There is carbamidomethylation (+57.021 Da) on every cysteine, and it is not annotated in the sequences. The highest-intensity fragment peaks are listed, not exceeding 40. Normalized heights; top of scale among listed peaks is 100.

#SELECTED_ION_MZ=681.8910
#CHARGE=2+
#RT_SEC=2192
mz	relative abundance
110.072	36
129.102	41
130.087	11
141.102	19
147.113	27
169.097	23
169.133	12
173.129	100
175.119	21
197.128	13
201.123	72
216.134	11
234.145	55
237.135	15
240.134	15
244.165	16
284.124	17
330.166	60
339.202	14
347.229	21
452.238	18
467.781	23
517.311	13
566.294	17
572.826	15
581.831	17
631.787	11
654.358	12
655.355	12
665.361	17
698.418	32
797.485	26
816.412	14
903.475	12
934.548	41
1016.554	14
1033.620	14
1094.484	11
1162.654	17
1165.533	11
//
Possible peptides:
1) TVEVHVTHLLSK: confident
Formula: C61H103N17O18
Calculated mass: 1361.7667 Da
Precursor error: +0.5 ppm
Explained intensity: 77%
Backbone bonds with an ion: 9 of 11
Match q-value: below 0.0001
Source protein: Transcriptional regulator, LuxR family (MXAN_6889, Q1CX69)
Protein positions: 347-358
Residues whose order the peaks leave open: T1-V2, T7-H8
Fragment matches: 173.129 a2, 201.123 b2, 330.166 b3, 234.145 y2, 934.548 y8, 129.102 y1-H2O, 110.072 H immonium, 698.418 y6, 147.113 y1, 797.485 y7, 467.781 y8++, 347.229 y3, 452.238 b8++, 665.361 b6, 566.294 b5, 1162.654 y10, 581.831 y10++, 237.135 int(VH), 572.826 y10-H2O++, 1016.554 b9, 1033.620 y9, 517.311 y9++, 903.475 b8, 216.134 y2-H2O, 130.087 y1-NH3

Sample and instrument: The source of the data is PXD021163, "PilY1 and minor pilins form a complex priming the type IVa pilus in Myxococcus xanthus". Sample species: Myxococcus xanthus DK 1622. Sample conditions: strain: DK1622 derivative. Proteolysis: trypsin. The peptides were measured on Q Exactive.